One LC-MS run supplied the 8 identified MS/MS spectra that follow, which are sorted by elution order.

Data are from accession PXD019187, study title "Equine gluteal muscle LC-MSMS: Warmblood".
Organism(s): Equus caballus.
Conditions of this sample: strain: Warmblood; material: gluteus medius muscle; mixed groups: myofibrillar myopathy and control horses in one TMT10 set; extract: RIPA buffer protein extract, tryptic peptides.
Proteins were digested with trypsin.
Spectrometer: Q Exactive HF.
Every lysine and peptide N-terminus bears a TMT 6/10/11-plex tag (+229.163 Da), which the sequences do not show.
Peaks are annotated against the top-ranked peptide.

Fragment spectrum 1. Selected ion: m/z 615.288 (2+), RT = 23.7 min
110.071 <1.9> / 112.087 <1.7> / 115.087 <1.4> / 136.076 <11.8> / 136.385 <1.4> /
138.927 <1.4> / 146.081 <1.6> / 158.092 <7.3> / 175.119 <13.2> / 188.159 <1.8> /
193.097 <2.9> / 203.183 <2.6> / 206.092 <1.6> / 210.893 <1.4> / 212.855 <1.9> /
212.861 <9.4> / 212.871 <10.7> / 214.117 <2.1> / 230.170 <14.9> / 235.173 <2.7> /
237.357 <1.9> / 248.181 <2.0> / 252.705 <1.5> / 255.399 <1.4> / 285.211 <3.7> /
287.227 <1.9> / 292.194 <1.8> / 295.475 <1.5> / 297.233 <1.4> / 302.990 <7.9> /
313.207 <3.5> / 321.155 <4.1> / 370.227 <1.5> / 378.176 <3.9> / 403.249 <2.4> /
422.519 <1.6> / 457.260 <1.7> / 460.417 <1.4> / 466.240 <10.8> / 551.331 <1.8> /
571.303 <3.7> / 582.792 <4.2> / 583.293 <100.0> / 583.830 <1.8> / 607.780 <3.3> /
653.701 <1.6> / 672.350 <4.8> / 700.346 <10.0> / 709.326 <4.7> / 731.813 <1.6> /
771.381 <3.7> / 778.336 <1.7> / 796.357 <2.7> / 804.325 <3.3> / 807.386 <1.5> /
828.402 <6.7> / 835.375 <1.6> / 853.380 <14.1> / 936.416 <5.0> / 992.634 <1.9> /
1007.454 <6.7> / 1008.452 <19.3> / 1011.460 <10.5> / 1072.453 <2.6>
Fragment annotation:
| m/z | ion |
|---|---|
| 583.29 | prec-CH4SO++ |
| 230.17 | intact tag |
| 853.38 | y9 |
| 175.12 | y1 |
| 136.08 | imm. Y |
| 466.24 | y4 |
| 700.35 | b6-CH4SO |
| 158.09 | y1-NH3 |
| 828.40 | b8-CH4SO |
| 709.33 | y7 |
| 321.16 | y2-NH3 |
| 378.18 | y3-NH3 |
| 771.38 | b7-CH4SO |
| 571.30 | b5-CH4SO |
| 796.36 | y8 |
| 457.26 | b3-CH4SO |
| 112.09 | imm. R-NH3 |
| 835.38 | b7 |
| 370.23 | b2-CH4SO |
| 807.39 | a7 |
Sequence: M[Oxidation]GSGGEAGYR (99%)
PTMs: oxidation on M1
Molecular formula: C47[13C]4H81N14[15N]O18S

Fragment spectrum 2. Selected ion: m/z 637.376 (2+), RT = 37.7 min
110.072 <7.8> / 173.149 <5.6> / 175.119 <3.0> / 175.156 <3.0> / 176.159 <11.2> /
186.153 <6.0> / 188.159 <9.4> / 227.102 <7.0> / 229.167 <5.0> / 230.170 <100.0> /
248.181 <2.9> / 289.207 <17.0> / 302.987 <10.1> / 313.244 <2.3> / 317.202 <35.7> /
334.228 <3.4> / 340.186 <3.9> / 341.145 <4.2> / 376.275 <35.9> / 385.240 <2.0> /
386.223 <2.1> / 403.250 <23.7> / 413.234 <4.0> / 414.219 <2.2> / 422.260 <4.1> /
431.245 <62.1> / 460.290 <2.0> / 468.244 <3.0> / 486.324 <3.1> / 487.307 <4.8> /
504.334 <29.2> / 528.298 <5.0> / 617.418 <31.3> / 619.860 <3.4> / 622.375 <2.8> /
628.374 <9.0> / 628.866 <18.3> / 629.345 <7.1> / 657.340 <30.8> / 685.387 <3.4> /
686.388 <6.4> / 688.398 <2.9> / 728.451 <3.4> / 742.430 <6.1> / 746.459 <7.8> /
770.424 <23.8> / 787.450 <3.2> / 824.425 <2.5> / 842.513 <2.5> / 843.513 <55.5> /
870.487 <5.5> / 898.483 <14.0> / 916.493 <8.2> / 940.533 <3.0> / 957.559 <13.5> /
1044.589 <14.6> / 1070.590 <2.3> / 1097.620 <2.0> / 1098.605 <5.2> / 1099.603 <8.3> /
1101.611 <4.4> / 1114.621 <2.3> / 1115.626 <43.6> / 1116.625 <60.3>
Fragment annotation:
| m/z | ion |
|---|---|
| 230.17 | intact tag |
| 431.25 | b2 |
| 843.51 | y5 |
| 376.28 | y1 |
| 317.20 | b1 |
| 617.42 | y3 |
| 657.34 | b4 |
| 504.33 | y2 |
| 770.42 | b5 |
| 403.25 | a2 |
| 628.87 | prec-NH3++ |
| 289.21 | a1 |
| 898.48 | b6 |
| 957.56 | y6 |
| 628.37 | prec-H2O++ |
| 746.46 | y4 |
| 629.35 | a4 |
| 227.10 | internal PE |
| 742.43 | a5 |
| 870.49 | a6 |
| 528.30 | b3 |
| 487.31 | y2-NH3 |
| 341.15 | internal NPE |
| 422.26 | y5++ |
| 413.23 | b2-H2O |
| 340.19 | internal PEL |
| 728.45 | y4-H2O |
| 486.32 | y2-H2O |
| 468.24 | internal PELQ |
| 940.53 | y6-NH3 |
| 414.22 | b2-NH3 |
Sequence: SNPELQK (99%)
PTMs: only the fixed ones
Molecular formula: C50[13C]8H98N12[15N]2O17

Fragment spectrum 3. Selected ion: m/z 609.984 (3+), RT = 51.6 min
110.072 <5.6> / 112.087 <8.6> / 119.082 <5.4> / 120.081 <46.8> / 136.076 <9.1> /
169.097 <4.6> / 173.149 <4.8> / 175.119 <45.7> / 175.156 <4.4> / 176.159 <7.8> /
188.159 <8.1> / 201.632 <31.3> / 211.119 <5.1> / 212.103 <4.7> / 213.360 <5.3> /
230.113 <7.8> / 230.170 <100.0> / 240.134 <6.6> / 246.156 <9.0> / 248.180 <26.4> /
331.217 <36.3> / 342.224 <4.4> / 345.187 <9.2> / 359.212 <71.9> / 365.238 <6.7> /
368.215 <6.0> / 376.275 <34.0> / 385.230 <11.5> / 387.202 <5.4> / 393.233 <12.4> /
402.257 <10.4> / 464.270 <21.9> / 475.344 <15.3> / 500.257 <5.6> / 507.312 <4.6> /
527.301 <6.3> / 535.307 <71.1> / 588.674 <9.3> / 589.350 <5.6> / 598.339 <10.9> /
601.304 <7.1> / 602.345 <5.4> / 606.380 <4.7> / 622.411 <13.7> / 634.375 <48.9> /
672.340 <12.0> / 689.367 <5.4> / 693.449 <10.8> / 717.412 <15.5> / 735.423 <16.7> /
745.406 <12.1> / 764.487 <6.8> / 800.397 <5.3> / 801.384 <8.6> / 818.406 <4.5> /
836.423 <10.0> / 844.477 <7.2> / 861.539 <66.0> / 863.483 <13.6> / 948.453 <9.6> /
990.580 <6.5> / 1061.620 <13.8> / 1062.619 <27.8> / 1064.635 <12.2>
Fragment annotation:
| m/z | ion |
|---|---|
| 230.17 | intact tag |
| 535.31 | b3 |
| 634.38 | b4 |
| 120.08 | imm. F |
| 175.12 | y1 |
| 331.22 | y2 |
| 201.63 | y3++ |
| 464.27 | b2 |
| 735.42 | b5 |
| 717.41 | b5-H2O |
| 863.48 | b6 |
| 393.23 | b1 |
| 672.34 | y6-NH3 |
| 385.23 | y3-NH3 |
| 402.26 | y3 |
| 948.45 | y8-NH3 |
| 345.19 | y6++ |
| 136.08 | imm. Y |
| 112.09 | imm. R-NH3 |
| 801.38 | y7-NH3 |
| 230.11 | internal TQ |
| 601.30 | y5-NH3 |
| 365.24 | a1 |
| 500.26 | y4-NH3 |
| 689.37 | y6 |
| 800.40 | y7-H2O |
| 212.10 | internal TQ-H2O |
| 606.38 | a4 |
| 507.31 | a3 |
| 818.41 | y7 |
Sequence: YAAVTQFEATDARR (99%)
PTMs: only the fixed ones
Molecular formula: C77[13C]4H127N22[15N]O25

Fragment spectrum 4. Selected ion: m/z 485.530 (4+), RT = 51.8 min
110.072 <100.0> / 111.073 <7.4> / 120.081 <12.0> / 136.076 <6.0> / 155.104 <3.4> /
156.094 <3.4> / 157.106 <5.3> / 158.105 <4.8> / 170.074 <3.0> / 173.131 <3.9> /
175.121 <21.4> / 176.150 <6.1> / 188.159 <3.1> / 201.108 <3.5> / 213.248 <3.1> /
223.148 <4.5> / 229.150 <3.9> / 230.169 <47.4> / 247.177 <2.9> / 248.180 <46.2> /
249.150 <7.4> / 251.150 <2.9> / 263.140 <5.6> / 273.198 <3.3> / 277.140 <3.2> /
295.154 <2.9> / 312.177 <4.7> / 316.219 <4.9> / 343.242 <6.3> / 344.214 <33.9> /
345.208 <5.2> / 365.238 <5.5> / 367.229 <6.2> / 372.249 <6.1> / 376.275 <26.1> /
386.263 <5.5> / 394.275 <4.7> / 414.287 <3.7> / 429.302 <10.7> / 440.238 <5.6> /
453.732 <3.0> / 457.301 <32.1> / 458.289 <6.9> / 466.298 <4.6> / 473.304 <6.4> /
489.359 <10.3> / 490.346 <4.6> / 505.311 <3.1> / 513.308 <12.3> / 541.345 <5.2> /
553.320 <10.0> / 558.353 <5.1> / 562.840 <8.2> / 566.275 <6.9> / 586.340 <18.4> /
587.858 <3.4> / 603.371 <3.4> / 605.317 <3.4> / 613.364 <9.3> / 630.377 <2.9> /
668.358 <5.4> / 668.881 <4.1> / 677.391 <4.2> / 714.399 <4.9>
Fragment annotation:
| m/z | ion |
|---|---|
| 110.07 | imm. H |
| 230.17 | intact tag |
| 344.21 | b1 |
| 457.30 | b2 |
| 175.12 | y1 |
| 586.34 | b3 |
| 513.31 | y6++ |
| 429.30 | a2 |
| 553.32 | y4 |
| 613.36 | y8++ |
| 562.84 | y7++ |
| 440.24 | y3 |
| 668.36 | y5 |
| 558.35 | a3 |
| 714.40 | b4 |
| 316.22 | a1 |
| 312.18 | y2 |
| 677.39 | y9++ |
| 668.88 | y9-NH3++ |
| 295.15 | y2-NH3 |
Sequence: NLEQTVKDLQHR (99%)
PTMs: only the fixed ones
Molecular formula: C78[13C]8H145N23[15N]2O25

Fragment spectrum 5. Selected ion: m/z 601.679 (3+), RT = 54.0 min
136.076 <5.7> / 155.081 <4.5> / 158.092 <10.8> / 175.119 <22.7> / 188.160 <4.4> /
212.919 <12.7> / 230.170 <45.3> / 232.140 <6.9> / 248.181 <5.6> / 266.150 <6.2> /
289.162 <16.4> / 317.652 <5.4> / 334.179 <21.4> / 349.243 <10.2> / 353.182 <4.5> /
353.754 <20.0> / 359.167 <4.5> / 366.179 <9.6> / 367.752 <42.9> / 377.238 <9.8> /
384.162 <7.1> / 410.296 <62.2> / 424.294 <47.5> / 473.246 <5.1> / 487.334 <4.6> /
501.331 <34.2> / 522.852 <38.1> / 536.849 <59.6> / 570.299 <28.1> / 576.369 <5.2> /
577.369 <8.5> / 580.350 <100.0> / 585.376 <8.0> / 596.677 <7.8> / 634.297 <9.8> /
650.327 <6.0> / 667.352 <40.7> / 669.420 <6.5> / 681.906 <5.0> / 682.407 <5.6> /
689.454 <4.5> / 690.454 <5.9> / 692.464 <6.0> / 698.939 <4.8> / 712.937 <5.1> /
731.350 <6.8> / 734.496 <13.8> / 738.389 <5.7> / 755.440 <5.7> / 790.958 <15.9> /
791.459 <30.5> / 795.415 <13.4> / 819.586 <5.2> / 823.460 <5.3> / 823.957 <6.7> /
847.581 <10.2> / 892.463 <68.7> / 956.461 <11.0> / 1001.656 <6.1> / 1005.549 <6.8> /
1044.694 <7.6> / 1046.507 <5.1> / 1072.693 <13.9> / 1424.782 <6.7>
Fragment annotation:
| m/z | ion |
|---|---|
| 580.35 | prec-CH4SO+++ |
| 892.46 | y10-CH4SO |
| 536.85 | b6++ |
| 424.29 | b3++ |
| 230.17 | intact tag |
| 367.75 | b2++ |
| 667.35 | y7-CH4SO |
| 501.33 | b5++ |
| 570.30 | y6-CH4SO |
| 175.12 | y1 |
| 334.18 | y7-CH4SO++ |
| 1072.69 | b6 |
| 734.50 | b2 |
| 795.42 | y9-CH4SO |
| 956.46 | y10 |
| 158.09 | y1-NH3 |
| 847.58 | b3 |
| 349.24 | a1 |
| 634.30 | y6 |
| 377.24 | b1 |
| 366.18 | y7++ |
| 585.38 | b7++ |
| 1044.69 | a6 |
| 232.14 | y2 |
| 1005.55 | y11-CH4SO |
| 731.35 | y7 |
| 669.42 | b9++ |
| 266.15 | internal APP |
| 1001.66 | b5 |
| 738.39 | y8-CH4SO |
| 317.65 | y6++ |
| 576.37 | b7-H2O++ |
| 819.59 | a3 |
| 712.94 | b10++ |
| 473.25 | y5-CH4SO |
| 353.18 | internal PPAS |
Sequence: FKIPGAPPASM[Oxidation]GR (99%)
PTMs: oxidation on M11
Molecular formula: C76[13C]8H137N19[15N]2O20S

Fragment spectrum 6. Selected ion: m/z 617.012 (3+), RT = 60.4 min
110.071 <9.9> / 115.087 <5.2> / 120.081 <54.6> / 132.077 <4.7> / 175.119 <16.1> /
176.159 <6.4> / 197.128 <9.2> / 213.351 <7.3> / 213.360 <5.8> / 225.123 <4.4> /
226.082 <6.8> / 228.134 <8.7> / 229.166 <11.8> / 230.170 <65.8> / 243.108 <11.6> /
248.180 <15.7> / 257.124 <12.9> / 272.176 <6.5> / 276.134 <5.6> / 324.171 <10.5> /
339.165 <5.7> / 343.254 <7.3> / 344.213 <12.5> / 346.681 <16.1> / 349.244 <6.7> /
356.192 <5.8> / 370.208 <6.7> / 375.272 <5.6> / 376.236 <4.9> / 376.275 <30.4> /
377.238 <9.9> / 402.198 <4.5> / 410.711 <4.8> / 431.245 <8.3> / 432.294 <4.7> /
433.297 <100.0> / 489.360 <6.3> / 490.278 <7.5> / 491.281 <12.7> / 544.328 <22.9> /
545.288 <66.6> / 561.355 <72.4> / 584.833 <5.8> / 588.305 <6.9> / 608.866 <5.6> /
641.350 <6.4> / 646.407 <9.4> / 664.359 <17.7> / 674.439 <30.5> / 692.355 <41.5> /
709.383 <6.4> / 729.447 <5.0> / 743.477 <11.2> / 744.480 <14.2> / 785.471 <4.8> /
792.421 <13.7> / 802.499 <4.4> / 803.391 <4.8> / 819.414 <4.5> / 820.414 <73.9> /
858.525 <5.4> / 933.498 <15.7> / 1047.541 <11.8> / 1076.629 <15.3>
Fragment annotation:
| m/z | ion |
|---|---|
| 433.30 | y2 |
| 820.41 | b5 |
| 561.36 | y3 |
| 545.29 | b3 |
| 230.17 | intact tag |
| 120.08 | imm. F |
| 692.36 | b4 |
| 674.44 | y4 |
| 376.28 | y1 |
| 544.33 | y3-NH3 |
| 664.36 | a4 |
| 933.50 | b6 |
| 792.42 | a5 |
| 344.21 | b1 |
| 1047.54 | b7 |
| 243.11 | internal NQ |
| 228.13 | internal LN |
| 431.25 | b2 |
| 370.21 | internal QLQ |
| 356.19 | internal QLN |
| 276.13 | internal FQ |
| 785.47 | y5-NH3 |
| 803.39 | b5-NH3 |
| 802.50 | y5 |
Sequence: NSNFQLNQLQGK (99%)
PTMs: only the fixed ones
Molecular formula: C75[13C]8H135N21[15N]2O24

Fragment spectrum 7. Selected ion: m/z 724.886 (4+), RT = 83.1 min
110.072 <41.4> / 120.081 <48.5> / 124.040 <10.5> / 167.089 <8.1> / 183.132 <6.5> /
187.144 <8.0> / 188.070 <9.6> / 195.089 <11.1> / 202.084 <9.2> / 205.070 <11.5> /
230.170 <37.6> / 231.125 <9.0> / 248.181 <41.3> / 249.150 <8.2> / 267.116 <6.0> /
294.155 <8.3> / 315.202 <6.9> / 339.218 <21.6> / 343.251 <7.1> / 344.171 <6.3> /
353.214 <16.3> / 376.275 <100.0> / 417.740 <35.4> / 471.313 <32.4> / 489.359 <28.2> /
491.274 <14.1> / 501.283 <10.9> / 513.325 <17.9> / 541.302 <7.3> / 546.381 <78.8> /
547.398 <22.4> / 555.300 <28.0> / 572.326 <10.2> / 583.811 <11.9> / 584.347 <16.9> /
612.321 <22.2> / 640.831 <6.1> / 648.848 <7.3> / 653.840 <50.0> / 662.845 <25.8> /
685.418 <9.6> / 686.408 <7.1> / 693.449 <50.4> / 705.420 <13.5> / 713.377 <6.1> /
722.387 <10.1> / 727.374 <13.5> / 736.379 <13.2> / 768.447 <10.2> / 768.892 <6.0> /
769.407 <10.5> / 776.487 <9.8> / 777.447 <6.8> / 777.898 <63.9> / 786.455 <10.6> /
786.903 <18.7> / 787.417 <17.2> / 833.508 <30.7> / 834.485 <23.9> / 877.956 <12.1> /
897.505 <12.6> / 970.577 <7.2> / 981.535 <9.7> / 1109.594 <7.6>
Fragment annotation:
| m/z | ion |
|---|---|
| 376.28 | y1 |
| 546.38 | y3 |
| 777.90 | b12-H2O++ |
| 693.45 | y4 |
| 653.84 | b10-H2O++ |
| 120.08 | imm. F |
| 110.07 | imm. H |
| 230.17 | intact tag |
| 417.74 | b5++ |
| 471.31 | b2 |
| 833.51 | y6-CH4SO |
| 489.36 | y2 |
| 555.30 | b7++ |
| 662.85 | b10++ |
| 612.32 | b9++ |
| 786.90 | b12++ |
| 353.21 | b4++ |
| 491.27 | b6++ |
| 727.37 | b11-H2O++ |
| 705.42 | b4 |
| 736.38 | b11++ |
| 897.51 | y6 |
| 877.96 | b14-H2O++ |
| 583.81 | b8++ |
| 776.49 | y5-CH4SO |
| 981.54 | b6 |
| 202.08 | internal SN |
| 1109.59 | b7 |
| 343.25 | b1 |
Sequence: LQPHEFQGGTFTISNLGM[Oxidation]FGIK (99%)
PTMs: oxidation on M18
Molecular formula: C127[13C]8H208N30[15N]2O36S

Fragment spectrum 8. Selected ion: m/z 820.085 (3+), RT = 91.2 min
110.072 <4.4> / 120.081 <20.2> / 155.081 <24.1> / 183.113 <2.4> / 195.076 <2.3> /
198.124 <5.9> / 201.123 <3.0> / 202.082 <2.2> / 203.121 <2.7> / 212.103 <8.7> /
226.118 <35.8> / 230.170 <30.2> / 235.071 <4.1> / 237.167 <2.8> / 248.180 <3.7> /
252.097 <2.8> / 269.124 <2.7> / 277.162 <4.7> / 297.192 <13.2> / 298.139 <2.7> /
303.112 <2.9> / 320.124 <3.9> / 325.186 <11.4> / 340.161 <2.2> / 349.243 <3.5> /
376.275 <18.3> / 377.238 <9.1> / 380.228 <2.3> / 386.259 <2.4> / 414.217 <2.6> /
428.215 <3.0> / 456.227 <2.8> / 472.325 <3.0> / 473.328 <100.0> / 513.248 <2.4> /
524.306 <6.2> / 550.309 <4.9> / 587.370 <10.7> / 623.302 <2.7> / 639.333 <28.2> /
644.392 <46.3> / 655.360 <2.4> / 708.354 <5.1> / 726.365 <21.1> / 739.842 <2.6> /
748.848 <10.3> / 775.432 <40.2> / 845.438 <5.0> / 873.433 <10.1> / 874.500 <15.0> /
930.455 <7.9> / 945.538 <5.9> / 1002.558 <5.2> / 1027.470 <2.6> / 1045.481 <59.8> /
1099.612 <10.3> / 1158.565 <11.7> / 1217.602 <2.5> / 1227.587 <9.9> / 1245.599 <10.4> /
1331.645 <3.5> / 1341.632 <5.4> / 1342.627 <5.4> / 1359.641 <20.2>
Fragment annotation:
| m/z | ion |
|---|---|
| 473.33 | y2 |
| 1045.48 | b7 |
| 644.39 | y4 |
| 775.43 | y5 |
| 226.12 | internal PGA |
| 230.17 | intact tag |
| 639.33 | b3 |
| 155.08 | internal PG |
| 726.37 | b4 |
| 1359.64 | b10 |
| 120.08 | imm. F |
| 376.28 | y1 |
| 874.50 | y6 |
| 1158.57 | b8 |
| 325.19 | internal PGAV |
| 587.37 | y3 |
| 1245.60 | b9 |
| 1099.61 | y9 |
| 873.43 | b5 |
| 1227.59 | b9-H2O |
| 377.24 | b1 |
| 212.10 | internal NP |
| 930.46 | b6 |
| 524.31 | b2 |
| 945.54 | y7 |
| 1342.63 | b10-H2O isotope |
| 1341.63 | b10-H2O |
| 1002.56 | y8 |
| 708.35 | b4-H2O |
| 845.44 | a5 |
| 550.31 | y9++ |
| 320.12 | internal FGD |
| 1331.65 | a10 |
| 349.24 | a1 |
| 201.12 | internal LS |
| 303.11 | internal MGN |
| 237.17 | y2++ |
| 456.23 | internal PGAVM |
| 269.12 | internal NPG |
| 1027.47 | b7-H2O |
| 1217.60 | a9 |
| 183.11 | internal LS-H2O |
| 513.25 | internal PGAVMG |
| 340.16 | internal NPGA |
| 202.08 | internal SN |
Sequence: FFDSFGDLSNPGAVMGNPK (99%)
PTMs: only the fixed ones
Molecular formula: C106[13C]8H170N24[15N]2O32S